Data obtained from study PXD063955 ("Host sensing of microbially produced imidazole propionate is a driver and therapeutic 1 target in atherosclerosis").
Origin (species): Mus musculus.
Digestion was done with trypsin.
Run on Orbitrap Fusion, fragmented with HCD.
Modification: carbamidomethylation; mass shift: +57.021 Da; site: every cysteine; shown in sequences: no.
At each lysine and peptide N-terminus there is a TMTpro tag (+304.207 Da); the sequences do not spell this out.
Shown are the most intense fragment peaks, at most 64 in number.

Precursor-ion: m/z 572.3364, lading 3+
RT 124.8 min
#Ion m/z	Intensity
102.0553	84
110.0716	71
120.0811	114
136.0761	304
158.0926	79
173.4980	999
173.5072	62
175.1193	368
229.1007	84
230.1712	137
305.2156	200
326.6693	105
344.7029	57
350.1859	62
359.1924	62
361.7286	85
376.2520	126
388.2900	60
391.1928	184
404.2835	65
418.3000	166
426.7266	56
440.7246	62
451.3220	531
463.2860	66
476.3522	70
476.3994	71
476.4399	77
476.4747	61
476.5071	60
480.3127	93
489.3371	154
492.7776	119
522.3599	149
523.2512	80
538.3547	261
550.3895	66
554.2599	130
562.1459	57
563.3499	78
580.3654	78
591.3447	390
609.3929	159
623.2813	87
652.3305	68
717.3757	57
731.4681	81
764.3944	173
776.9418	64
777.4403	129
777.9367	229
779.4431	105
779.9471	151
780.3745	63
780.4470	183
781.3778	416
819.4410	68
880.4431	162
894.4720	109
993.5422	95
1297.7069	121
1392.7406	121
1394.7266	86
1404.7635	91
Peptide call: AEM(+15.99)EVLLASK
Est. probability: 99%
Elemental formula: C63[13C]14H133N13[15N]4O23S; Theoretical neutral mass: 1713.9832 Da; Error: +2.4 ppm; Bond coverage: 8 of 9; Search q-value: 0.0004; Protein: Plectin (Plec, Q9QXS1); Neutral mass: 1713.987 Da; Order not fixed by the main ion series: E2-M3
Annotation: y1 (451.3220), y2 (538.3547), y3 (609.3929), b1 (376.2520), b3 (652.3305), b4 (781.3778), b5 (880.4431), b6 (993.5422), b4-64 (717.3757), imm E (102.0553), intact tag (305.2156)